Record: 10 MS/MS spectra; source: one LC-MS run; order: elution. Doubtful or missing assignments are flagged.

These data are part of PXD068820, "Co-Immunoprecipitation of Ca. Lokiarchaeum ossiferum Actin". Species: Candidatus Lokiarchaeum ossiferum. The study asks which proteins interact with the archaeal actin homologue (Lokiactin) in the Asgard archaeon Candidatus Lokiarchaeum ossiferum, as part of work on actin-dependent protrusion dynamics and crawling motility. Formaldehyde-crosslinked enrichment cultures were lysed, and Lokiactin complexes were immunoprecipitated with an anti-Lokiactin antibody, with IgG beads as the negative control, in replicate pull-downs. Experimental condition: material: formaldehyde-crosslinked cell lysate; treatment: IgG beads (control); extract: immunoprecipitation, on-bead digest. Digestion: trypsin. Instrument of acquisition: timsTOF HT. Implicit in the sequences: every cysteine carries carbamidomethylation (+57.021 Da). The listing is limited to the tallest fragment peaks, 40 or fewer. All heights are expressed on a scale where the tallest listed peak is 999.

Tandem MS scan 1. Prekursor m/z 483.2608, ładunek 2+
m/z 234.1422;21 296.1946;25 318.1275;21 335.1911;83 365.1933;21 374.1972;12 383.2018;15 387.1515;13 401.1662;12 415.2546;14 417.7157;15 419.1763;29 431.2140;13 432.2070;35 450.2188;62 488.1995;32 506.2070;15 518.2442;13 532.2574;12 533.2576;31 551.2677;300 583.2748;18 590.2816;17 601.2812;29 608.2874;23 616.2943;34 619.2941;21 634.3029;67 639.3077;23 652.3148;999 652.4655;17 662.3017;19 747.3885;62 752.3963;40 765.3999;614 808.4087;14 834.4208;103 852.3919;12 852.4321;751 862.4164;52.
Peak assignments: 234.1422 [y2], 335.1911 [y3], 450.2188 [y4], 551.2677 [y5], 652.3148 [y6], 765.3999 [y7], 383.2018 [y7++], 852.4321 [y8], 415.2546 [b4], 432.2070 [y4-H2O], 533.2576 [y5-H2O], 634.3029 [y6-H2O], 747.3885 [y7-H2O], 374.1972 [y7-H2O++], 834.4208 [y8-H2O], 417.7157 [y8-H2O++], 296.1946 [b3-H2O], 318.1275 [int. TTD], 419.1763 [int. TTDT], 431.2140 [int. ITTD]
Candidate: ISITTDTSK
Reliability: 0.75

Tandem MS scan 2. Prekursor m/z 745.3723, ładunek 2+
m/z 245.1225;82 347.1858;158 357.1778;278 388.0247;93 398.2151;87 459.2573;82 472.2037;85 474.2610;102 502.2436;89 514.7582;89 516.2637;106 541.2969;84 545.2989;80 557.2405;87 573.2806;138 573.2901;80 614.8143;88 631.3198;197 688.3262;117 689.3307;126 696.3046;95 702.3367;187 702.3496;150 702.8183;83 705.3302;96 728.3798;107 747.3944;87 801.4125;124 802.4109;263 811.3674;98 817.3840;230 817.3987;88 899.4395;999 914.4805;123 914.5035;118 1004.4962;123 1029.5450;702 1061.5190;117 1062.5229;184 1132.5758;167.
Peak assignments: 459.2573 [y4], 702.3367 [y7], 801.4125 [y8], 914.5035 [y9], 1061.5190 [y10], 1132.5758 [y11], 357.1778 [b3], 688.3262 [b6], 557.2405 [b5-H2O], 689.3307 [b6 iso1], 802.4109 [y8 iso1], 1062.5229 [y10 iso1]
Candidate: IDQAM(ox)IVADGTPNK at M+1
Reliability: 0.90
Theoretical neutral mass: 1487.7290 Da
Intensity explained: 29%
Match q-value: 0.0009
Organism: Candidatus Lokiarchaeum

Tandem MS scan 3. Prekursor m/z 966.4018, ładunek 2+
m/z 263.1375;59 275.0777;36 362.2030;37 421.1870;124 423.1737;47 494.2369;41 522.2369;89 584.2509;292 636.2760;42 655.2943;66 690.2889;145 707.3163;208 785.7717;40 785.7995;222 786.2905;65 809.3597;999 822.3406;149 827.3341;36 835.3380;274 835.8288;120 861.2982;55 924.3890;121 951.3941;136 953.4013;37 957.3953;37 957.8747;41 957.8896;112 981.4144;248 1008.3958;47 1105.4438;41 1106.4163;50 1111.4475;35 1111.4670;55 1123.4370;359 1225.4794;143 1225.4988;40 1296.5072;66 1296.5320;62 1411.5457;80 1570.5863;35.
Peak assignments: 584.2509 [y4], 655.2943 [y5], 809.3597 [y7], 924.3890 [y8], 981.4144 [y9], 1225.4794 [y11], 1296.5072 [y12], 1411.5457 [y13], 1105.4438 [b10-H2O], 957.3953 [precursor-H2O++], 957.8896 [precursor-NH3++]
Candidate: YIIMN(deam)ADEGDPGAFM(ox)DR
Reliability: 0.80
Runners-up: YIIMN(deam)ADEGDP(ox)GAFMDR, 0.15
Too few site-determining ions to place the modification firmly.
Organism: Candidatus Lokiarchaeum

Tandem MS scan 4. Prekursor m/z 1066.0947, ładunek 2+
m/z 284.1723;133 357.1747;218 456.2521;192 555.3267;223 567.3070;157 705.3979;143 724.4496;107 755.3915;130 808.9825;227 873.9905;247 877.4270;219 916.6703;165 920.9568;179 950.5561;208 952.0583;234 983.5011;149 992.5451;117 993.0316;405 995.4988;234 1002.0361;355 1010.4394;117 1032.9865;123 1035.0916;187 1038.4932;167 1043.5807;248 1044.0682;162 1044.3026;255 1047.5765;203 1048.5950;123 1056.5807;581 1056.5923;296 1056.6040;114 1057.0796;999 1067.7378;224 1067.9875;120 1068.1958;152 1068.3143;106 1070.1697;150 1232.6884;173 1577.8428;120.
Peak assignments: 284.1723 [y2], 456.2521 [y4], 555.3267 [y5], 950.5561 [y19++], 755.3915 [b8], 992.5451 [b20++], 705.3979 [y7-H2O], 1056.5807 [precursor-H2O++], 1057.0796 [precursor-NH3++]
Candidate: ETPSVAAVIRPTQGPAVATHK at M+1
Reliability: 0.75

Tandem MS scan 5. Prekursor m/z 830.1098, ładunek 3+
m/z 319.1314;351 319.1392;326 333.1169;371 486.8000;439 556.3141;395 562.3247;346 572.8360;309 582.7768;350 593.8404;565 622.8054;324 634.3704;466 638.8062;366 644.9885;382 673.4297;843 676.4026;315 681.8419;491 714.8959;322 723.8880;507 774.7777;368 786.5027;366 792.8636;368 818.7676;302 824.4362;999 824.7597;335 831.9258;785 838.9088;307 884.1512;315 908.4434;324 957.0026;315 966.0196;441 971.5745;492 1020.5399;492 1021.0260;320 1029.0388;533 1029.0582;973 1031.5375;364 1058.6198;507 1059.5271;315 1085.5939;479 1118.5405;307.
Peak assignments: 673.4297 [y6], 786.5027 [y7], 971.5745 [y9], 1058.6198 [y10], 593.8404 [y11++], 1029.0388 [y19++], 1085.5939 [y20++], 319.1392 [b3], 1118.5405 [b10], 908.4434 [b17++], 1020.5399 [y19-NH3++], 824.4362 [precursor-NH3+++]
Candidate: NGFIQSLKDDPSQSANLLAEAK(me)K
Reliability: 0.20
Runners-up: NGFIQSLKDDPSQSANLLAE(me)AKK, 0.15
Too few site-determining ions to place the modification firmly.

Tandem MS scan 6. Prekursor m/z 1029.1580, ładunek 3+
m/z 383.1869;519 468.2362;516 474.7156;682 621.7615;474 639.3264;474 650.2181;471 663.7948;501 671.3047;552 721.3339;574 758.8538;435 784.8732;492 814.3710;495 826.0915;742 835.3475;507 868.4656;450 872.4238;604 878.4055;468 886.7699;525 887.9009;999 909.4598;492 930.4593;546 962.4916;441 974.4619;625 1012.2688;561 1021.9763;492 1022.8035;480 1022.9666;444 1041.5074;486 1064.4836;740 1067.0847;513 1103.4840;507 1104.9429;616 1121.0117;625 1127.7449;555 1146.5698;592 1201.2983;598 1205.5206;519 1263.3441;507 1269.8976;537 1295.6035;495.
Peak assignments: 1041.5074 [y9], 621.7615 [b10++], 671.3047 [b11++], 784.8732 [b13++], 1021.9763 [b18++], 721.3339 [y13-NH3++], 962.4916 [y18-NH3++], 878.4055 [b15-NH3++], 1022.8035 [precursor-NH3+++]
Candidate: HNM(ox)KPEECTVVVQGFGNVGQYTCLTAK at M+2
Reliability: 0.45
Runners-up: HNMKP(ox)EECTVVVQGFGNVGQYTCLTAK at M+2, 0.05; H(ox)NMKPEECTVVVQGFGNVGQYTCLTAK at M+2, 0.05
Too few site-determining ions to place the modification firmly.

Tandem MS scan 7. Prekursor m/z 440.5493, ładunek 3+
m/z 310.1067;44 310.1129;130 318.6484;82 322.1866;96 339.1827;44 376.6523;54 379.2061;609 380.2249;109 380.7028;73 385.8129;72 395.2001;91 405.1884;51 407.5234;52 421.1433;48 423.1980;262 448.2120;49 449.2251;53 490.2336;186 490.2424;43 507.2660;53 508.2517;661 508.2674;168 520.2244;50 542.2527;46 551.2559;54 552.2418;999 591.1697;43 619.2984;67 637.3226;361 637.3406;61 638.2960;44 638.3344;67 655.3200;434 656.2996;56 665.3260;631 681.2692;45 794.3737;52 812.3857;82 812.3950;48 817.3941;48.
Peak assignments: 322.1866 [y2], 379.2061 [y3], 508.2517 [y4], 655.3200 [y5], 449.2251 [y7++], 310.1129 [b3], 423.1980 [b4], 552.2418 [b5], 665.3260 [b6], 812.3950 [b7], 490.2424 [y4-H2O], 638.2960 [y5-NH3], 405.1884 [b4-H2O], 794.3737 [b7-H2O], 395.2001 [a4]
Candidate: DGHLEIFEGFR
Reliability: 0.99
Theoretical neutral mass: 1318.6306 Da
Intensity explained: 68%
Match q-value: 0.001
Organism: Candidatus Lokiarchaeum

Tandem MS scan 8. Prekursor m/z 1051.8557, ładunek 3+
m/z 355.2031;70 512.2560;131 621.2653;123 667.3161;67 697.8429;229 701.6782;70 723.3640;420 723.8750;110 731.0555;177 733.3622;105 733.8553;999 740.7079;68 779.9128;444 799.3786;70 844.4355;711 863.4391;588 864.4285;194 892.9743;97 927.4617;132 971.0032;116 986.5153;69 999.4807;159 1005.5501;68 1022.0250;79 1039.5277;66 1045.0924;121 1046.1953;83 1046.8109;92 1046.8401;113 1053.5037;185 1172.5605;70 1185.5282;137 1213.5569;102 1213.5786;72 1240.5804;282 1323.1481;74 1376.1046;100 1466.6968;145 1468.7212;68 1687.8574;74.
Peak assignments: 512.2560 [y4], 1213.5569 [y10], 1466.6968 [y13], 733.8553 [y13++], 723.3640 [b12++], 779.9128 [b13++], 1687.8574 [b14], 844.4355 [b14++], 971.0032 [b17++]
Candidate: IIEIDEDNRYAIIEPGVTN(deam)GELWAYMK
Reliability: 0.50

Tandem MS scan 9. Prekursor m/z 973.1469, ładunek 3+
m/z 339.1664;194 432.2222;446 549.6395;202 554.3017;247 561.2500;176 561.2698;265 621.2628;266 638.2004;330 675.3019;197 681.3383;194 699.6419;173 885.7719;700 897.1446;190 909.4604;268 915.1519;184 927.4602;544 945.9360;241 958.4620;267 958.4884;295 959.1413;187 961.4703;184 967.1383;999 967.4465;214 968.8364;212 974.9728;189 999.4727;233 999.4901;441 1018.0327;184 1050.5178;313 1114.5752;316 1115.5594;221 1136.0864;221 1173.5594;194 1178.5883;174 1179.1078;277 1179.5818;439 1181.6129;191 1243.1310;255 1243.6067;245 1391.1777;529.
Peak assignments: 432.2222 [y3], 561.2698 [y4], 675.3019 [y5], 999.4901 [y8], 1050.5178 [y17++], 1114.5752 [y18++], 1178.5883 [y19++], 1243.1310 [y20++], 1179.1078 [b19++], 1243.6067 [b20++], 967.1383 [precursor-H2O+++]
Candidate: (carb)-FNKEQQNAFYEILHLPNLNEEQR
Reliability: 0.35

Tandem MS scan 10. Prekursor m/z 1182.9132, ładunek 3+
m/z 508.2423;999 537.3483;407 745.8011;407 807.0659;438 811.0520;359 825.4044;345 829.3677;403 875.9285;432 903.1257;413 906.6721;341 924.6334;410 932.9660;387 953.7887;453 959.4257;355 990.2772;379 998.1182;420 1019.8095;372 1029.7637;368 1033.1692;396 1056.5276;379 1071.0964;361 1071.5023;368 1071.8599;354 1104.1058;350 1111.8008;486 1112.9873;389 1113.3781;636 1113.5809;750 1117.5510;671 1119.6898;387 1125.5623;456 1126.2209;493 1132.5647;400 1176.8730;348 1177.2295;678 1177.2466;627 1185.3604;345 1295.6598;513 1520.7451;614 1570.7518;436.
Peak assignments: 875.9285 [y14++], 1117.5510 [y19++], 508.2423 [b5], 1071.5023 [b10], 1177.2295 [precursor-NH3+++]
Candidate: ATYATSDFTLLELNNAANPAFN(deam)LFWAGWDRR
Reliability: 0.35
Runners-up: ATYATSDFTLLELNNAAN(deam)PAFNLFWAGWDRR, 0.15
Too few site-determining ions to place the modification firmly.